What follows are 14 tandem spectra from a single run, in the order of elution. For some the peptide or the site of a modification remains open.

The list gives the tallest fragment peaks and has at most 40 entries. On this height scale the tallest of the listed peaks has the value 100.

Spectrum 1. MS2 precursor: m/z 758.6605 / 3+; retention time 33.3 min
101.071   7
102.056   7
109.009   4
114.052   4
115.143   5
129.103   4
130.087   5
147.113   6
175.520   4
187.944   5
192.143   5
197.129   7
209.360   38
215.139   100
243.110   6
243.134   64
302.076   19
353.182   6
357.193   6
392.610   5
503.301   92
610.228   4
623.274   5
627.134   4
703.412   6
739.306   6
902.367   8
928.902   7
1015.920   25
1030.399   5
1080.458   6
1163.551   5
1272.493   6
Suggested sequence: IESSSSDDDSSSDEETVPMKK as its M+1 isotope
Confidence: 0.90
Annotation: {"imm(E)": 102.056, "y(1)-H2O": 129.103, "y(1)-NH3": 130.087, "y(1)": 147.113, "internal VP": 197.129, "a(2)": 215.139, "b(2)": 243.134, "internal PMK": 357.193, "y(4)": 503.301, "y(6)": 703.412, "y(17)++": 928.902, "y(19)++": 1015.920, "y(20)++": 1080.458, "y(10)": 1163.551}

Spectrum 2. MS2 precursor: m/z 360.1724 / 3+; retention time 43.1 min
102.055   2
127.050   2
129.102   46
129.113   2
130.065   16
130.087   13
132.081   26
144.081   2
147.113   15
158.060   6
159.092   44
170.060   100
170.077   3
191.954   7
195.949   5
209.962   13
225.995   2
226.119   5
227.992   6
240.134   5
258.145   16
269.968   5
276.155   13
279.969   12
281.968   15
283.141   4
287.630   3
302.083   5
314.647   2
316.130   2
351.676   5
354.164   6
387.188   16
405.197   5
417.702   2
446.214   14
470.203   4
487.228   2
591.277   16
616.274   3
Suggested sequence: WGDKWEEK as its M+1 isotope
Confidence: 0.99
Annotation: {"imm(E)": 102.055, "y(1)-H2O": 129.102, "y(1)-NH3": 130.087, "y(1)": 147.113, "imm(W)": 159.092, "y(2)-H2O": 258.145, "y(2)": 276.155, "y(4)-NH3++": 287.630, "y(5)-NH3++": 351.676, "p-NH3+++": 354.164, "y(3)-H2O": 387.188, "y(3)": 405.197, "y(6)++": 417.702, "y(7)++": 446.214, "b(4)-NH3": 470.203, "b(4)": 487.228, "y(4)": 591.277}

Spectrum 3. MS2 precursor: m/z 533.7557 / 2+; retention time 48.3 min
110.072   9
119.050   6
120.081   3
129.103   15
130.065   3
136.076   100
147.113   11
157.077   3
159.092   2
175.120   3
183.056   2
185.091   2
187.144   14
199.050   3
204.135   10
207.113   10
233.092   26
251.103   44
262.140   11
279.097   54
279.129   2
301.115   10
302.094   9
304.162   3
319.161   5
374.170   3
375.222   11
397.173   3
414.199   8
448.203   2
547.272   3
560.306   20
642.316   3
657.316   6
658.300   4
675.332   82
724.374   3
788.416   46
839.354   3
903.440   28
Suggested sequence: YDIN[+0.9840]GQLDK
Confidence: 0.99
Annotation: {"y(1)-H2O": 129.103, "imm(Y)": 136.076, "y(1)": 147.113, "a(2)": 251.103, "y(2)": 262.140, "b(2)": 279.097, "internal N[+0.9840]GQ": 301.115, "b(3)-H2O": 374.170, "y(3)": 375.222, "internal IN[+0.9840]GQ": 414.199, "y(5)": 560.306, "y(6)-H2O": 657.316, "y(6)-NH3": 658.300, "y(6)": 675.332, "y(7)": 788.416, "y(8)": 903.440}

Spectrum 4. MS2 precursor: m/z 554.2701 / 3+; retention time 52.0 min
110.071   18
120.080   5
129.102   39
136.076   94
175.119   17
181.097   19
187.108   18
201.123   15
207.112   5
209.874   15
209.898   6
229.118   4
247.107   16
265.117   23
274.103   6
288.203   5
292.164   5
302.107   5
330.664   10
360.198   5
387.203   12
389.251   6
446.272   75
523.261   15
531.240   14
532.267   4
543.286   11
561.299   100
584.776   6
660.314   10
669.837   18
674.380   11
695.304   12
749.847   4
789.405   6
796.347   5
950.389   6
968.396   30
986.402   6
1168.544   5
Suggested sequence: EYYKETGDIDGTIR as its M+1 isotope
Confidence: 0.50
Other contenders: EYYKETGDIDGTLR as its M+1 isotope (0.50)
Annotation, taking the likeliest candidate: {"imm(Y)": 136.076, "y(1)": 175.119, "internal DI-CO": 201.123, "internal DI": 229.118, "a(2)": 265.117, "internal TGD": 274.103, "y(2)": 288.203, "internal YK": 292.164, "y(3)": 389.251, "y(4)": 446.272, "y(5)-H2O": 543.286, "y(5)": 561.299, "y(6)": 674.380, "b(5)-H2O": 695.304, "y(7)": 789.405, "b(6)-H2O": 796.347, "b(8)-H2O": 968.396, "b(8)": 986.402}

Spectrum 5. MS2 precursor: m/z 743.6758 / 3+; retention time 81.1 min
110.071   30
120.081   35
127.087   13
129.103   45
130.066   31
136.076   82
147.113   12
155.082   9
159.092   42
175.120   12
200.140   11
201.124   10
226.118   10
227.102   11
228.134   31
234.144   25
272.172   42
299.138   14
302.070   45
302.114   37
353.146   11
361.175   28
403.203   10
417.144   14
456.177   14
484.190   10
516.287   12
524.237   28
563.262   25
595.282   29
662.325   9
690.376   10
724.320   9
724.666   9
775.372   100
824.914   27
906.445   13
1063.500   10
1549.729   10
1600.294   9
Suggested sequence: GPM[+15.9949]DYVPELFDEQKDDVSK as its M+1 isotope
Confidence: 0.99
Annotation: {"imm(F)": 120.081, "a(2)": 127.087, "y(1)-H2O": 129.103, "imm(Y)": 136.076, "y(1)": 147.113, "b(2)": 155.082, "internal PE": 227.102, "y(2)": 234.144, "b(3)": 302.114, "b(4)-CH4SO": 353.146, "b(4)": 417.144, "y(5)": 563.262, "y(11)++": 662.325, "y(13)++": 775.372, "y(14)++": 824.914, "y(15)++": 906.445, "y(9)": 1063.500, "y(13)": 1549.729}

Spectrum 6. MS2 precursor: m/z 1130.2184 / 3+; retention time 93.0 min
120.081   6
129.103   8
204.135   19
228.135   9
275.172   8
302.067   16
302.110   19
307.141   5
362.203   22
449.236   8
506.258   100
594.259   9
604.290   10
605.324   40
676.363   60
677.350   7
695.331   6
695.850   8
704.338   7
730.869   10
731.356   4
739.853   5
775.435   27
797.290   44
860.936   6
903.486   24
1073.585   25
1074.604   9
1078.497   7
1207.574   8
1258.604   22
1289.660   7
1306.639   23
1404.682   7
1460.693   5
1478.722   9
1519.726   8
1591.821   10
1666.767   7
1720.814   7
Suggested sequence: INAVTHGGDAAAEVTAIEFDDSEGLQVAVGSSAGK as its M+2 isotope
Confidence: 0.99
Annotation: {"imm(F)": 120.081, "y(1)-H2O": 129.103, "y(2)": 204.135, "b(2)": 228.135, "y(3)": 275.172, "y(4)": 362.203, "y(5)": 449.236, "y(6)": 506.258, "b(13)++": 604.290, "y(7)": 605.324, "y(8)": 676.363, "b(15)-H2O++": 695.331, "b(15)++": 704.338, "b(16)-H2O++": 730.869, "b(16)-NH3++": 731.356, "b(16)++": 739.853, "y(9)": 775.435, "b(18)++": 860.936, "y(10)": 903.486, "y(12)": 1073.585, "b(13)": 1207.574, "y(14)": 1289.660, "b(14)": 1306.639, "y(15)": 1404.682, "b(16)-H2O": 1460.693, "b(16)": 1478.722, "y(16)": 1519.726, "b(17)": 1591.821, "y(17)": 1666.767}

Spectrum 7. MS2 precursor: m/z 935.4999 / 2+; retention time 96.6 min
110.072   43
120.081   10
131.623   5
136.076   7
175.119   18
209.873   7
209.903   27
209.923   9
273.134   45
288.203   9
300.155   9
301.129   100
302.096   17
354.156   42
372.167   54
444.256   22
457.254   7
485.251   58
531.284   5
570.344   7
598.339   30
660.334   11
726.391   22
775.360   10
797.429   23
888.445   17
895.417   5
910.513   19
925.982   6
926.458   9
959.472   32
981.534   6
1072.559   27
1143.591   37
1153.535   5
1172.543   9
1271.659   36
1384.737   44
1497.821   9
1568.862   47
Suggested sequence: HYAILQAIALDENELR as its M+1 isotope
Confidence: 0.99
Annotation: {"imm(H)": 110.072, "imm(Y)": 136.076, "y(1)": 175.119, "a(2)": 273.134, "y(2)": 288.203, "internal ALD": 300.155, "b(2)": 301.129, "b(3)-H2O": 354.156, "b(3)": 372.167, "a(4)": 457.254, "b(4)": 485.251, "y(4)": 531.284, "b(5)": 598.339, "y(5)": 660.334, "b(6)": 726.391, "y(6)": 775.360, "b(7)": 797.429, "y(7)": 888.445, "b(8)": 910.513, "p-H2O++": 925.982, "y(8)": 959.472, "y(9)": 1072.559, "y(10)": 1143.591, "y(11)": 1271.659, "y(12)": 1384.737, "y(13)": 1497.821, "y(14)": 1568.862}

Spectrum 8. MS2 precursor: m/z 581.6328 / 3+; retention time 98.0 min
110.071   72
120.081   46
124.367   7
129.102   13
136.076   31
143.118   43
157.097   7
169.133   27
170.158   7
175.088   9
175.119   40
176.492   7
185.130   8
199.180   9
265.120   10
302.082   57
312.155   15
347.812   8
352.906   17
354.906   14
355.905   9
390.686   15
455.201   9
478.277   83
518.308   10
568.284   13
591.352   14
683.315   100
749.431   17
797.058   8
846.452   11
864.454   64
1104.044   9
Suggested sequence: HW[+31.9898]VLDPVDGTLGFVR
Confidence: 0.85
Other contenders: anything else (0.15)
Annotation: {"imm(H)": 110.071, "imm(F)": 120.081, "y(1)": 175.119, "internal DPV": 312.155, "b(6)++": 390.686, "b(3)": 455.201, "y(4)": 478.277, "b(4)": 568.284, "y(5)": 591.352, "b(5)": 683.315, "y(7)": 749.431, "y(8)-H2O": 846.452, "y(8)": 864.454}

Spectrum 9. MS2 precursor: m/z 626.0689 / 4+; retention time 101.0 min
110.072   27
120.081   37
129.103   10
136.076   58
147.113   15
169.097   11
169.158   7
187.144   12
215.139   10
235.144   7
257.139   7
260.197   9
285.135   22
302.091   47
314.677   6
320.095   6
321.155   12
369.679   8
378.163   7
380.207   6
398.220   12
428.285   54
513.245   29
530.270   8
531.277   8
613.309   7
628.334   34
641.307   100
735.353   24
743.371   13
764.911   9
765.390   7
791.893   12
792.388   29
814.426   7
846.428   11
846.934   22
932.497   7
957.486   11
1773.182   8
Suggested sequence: HFIDQPAYVDLHWGM[+15.9949]FVPAIK as its M+1 isotope
Confidence: 0.90
Other contenders: HFIDQPAYVDLHW[+15.9949]GMFVPAIK as its M+1 isotope (0.10)
Annotation, taking the likeliest candidate: {"imm(H)": 110.072, "imm(F)": 120.081, "y(1)-H2O": 129.103, "imm(Y)": 136.076, "y(1)": 147.113, "internal PA": 169.097, "a(2)": 257.139, "y(2)": 260.197, "b(2)": 285.135, "b(5)++": 321.155, "b(6)++": 369.679, "internal YVD": 378.163, "b(3)-H2O": 380.207, "b(3)": 398.220, "y(4)": 428.285, "b(4)": 513.245, "a(5)": 613.309, "b(5)": 641.307, "y(13)++": 764.911, "y(14)++": 846.428, "y(14)++ isotope": 846.934}

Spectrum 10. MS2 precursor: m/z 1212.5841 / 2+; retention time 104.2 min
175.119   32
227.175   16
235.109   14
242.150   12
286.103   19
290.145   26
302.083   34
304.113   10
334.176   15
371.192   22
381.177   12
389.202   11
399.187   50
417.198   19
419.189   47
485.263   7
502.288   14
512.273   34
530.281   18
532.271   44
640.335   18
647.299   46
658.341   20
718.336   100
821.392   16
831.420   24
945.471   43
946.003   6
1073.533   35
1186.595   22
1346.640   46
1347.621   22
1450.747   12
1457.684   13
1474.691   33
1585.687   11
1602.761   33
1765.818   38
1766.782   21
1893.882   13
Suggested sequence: ESSLLQYQQC[+57.0215]LQNIADLEDR as its M+1 isotope
Confidence: 0.99
Annotation: {"y(1)": 175.119, "internal LL": 227.175, "internal LQ": 242.150, "b(3)-H2O": 286.103, "y(2)": 290.145, "b(3)": 304.113, "a(4)": 389.202, "b(4)-H2O": 399.187, "b(4)": 417.198, "y(3)": 419.189, "a(5)": 502.288, "b(5)-H2O": 512.273, "b(5)": 530.281, "y(4)": 532.271, "b(6)-H2O": 640.335, "y(5)": 647.299, "b(6)": 658.341, "y(6)": 718.336, "b(7)": 821.392, "y(7)": 831.420, "y(8)": 945.471, "y(9)": 1073.533, "y(10)": 1186.595, "y(11)": 1346.640, "y(12)-NH3": 1457.684, "y(12)": 1474.691, "y(13)": 1602.761, "y(14)": 1765.818, "y(15)": 1893.882}

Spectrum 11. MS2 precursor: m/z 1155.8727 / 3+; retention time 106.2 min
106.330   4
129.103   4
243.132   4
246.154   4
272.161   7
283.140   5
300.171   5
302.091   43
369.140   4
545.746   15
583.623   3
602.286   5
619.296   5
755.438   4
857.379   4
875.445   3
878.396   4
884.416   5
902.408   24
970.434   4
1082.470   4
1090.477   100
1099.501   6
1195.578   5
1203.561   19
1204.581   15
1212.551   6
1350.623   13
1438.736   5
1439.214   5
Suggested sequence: SLAVSDEAEPSSDTSPANIELFLPDC[+57.0215]VC[+57.0215]NVAR as its M+2 isotope
Confidence: 0.85
Other contenders: anything else (0.15)
Annotation: {"internal IE": 243.132, "y(2)": 246.154, "b(3)": 272.161, "internal PAN": 283.140, "y(9)++": 545.746, "y(10)++": 602.286, "y(5)": 619.296, "y(7)": 878.396, "b(9)-H2O": 884.416, "b(9)": 902.408, "y(9)": 1090.477, "y(10)": 1203.561, "y(11)": 1350.623}

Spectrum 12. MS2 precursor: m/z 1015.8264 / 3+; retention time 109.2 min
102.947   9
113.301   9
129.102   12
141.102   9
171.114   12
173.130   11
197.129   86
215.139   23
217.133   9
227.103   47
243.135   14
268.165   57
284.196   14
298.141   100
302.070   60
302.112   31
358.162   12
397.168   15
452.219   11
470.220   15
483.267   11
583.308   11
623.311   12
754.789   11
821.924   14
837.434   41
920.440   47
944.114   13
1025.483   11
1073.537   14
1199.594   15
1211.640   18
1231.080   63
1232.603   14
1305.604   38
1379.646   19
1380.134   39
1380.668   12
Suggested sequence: ITAPEAPYNDEQM[+15.9949]KDIFQVTIEAFEK as its M+2 isotope
Confidence: 0.60
Other contenders: anything else (0.40)
Annotation: {"y(1)-H2O": 129.102, "b(2)-H2O": 197.129, "b(2)": 215.139, "b(3)-H2O": 268.165, "internal APE": 298.141, "b(6)": 583.308, "y(5)": 623.311, "y(7)": 837.434, "y(10)": 1211.640, "y(20)++": 1231.080, "y(23)++": 1379.646}

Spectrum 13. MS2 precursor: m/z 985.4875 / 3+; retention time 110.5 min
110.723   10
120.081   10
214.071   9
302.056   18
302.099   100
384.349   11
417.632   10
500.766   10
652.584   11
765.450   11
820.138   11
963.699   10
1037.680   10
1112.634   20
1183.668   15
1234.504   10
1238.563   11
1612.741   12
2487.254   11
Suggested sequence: M[+15.9949]SVDEIRDYIGC[+57.0215]DSLAFLSFETLKK as its M+1 isotope
Confidence: 0.60
Other contenders: anything else (0.40)
Annotation: {"imm(F)": 120.081, "y(6)": 765.450, "y(9)": 1112.634, "y(10)": 1183.668, "b(10)": 1238.563, "y(21)-H2O": 2487.254}

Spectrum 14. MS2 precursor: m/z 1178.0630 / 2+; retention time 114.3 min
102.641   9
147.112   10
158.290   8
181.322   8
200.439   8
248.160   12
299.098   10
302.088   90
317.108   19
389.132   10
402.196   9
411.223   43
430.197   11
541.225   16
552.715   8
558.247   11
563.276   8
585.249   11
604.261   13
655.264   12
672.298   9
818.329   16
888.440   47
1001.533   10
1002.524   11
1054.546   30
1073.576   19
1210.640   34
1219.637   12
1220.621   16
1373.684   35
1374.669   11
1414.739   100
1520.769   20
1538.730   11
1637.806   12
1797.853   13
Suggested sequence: NSN[+0.9840]IQNYFYGVTNDLTVYTK
Confidence: 0.75
Other contenders: N[+0.9840]SNIQNYFYGVTNDLTVYTK (0.20)
Annotation, taking the likeliest candidate: {"y(1)": 147.112, "y(2)": 248.160, "b(3)-H2O": 299.098, "b(3)": 317.108, "a(4)": 402.196, "y(3)": 411.223, "b(4)": 430.197, "b(5)-NH3": 541.225, "b(5)": 558.247, "b(6)-NH3": 655.264, "b(6)": 672.298, "b(7)-NH3": 818.329, "y(9)": 1054.546, "y(11)": 1210.640, "y(12)": 1373.684, "y(13)": 1520.769, "y(15)": 1797.853}

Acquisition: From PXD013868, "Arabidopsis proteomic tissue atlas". The sample is from Arabidopsis thaliana. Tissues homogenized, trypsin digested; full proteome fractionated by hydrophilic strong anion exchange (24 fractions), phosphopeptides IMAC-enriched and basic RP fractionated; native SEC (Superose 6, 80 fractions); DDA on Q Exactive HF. Sample details: strain: Columbia-0; genotype: wild type. Digested with trypsin. Data were collected with HCD fragmentation on Q Exactive HF.